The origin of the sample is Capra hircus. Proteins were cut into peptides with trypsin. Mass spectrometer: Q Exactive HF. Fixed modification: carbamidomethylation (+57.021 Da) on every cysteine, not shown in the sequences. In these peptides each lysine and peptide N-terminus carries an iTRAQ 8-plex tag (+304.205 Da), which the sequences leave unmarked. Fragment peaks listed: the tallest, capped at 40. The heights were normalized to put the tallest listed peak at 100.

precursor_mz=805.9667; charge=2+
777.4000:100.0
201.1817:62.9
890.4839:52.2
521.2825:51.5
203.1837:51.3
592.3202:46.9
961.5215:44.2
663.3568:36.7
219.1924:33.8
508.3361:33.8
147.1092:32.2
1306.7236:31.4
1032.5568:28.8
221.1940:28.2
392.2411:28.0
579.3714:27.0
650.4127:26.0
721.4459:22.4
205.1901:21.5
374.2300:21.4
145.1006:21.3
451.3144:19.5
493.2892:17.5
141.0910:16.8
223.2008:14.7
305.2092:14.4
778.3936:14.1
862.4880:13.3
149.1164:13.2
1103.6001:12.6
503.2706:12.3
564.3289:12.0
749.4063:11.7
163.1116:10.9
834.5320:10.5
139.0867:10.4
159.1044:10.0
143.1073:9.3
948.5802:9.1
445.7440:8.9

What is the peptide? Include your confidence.
SEAANLAAAGK
Probability correct: 0.99

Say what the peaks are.
* 305.21 = cleaved tag
* 392.24 = b(1)+
* 451.31 = y(1)+
* 493.29 = a(2)+
* 503.27 = b(2)-H2O+
* 508.34 = y(2)+
* 521.28 = b(2)+
* 564.33 = a(3)+
* 579.37 = y(3)+
* 592.32 = b(3)+
* 650.41 = y(4)+
* 663.36 = b(4)+
* 721.45 = y(5)+
* 749.41 = a(5)+
* 777.40 = b(5)+
* 834.53 = y(6)+
* 862.49 = a(6)+
* 890.48 = b(6)+
* 948.58 = y(7)+
* 961.52 = b(7)+
* 1032.56 = b(8)+
* 1103.60 = b(9)+

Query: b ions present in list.
b1, b2, b3, b4, b5, b6, b7, b8 and b9.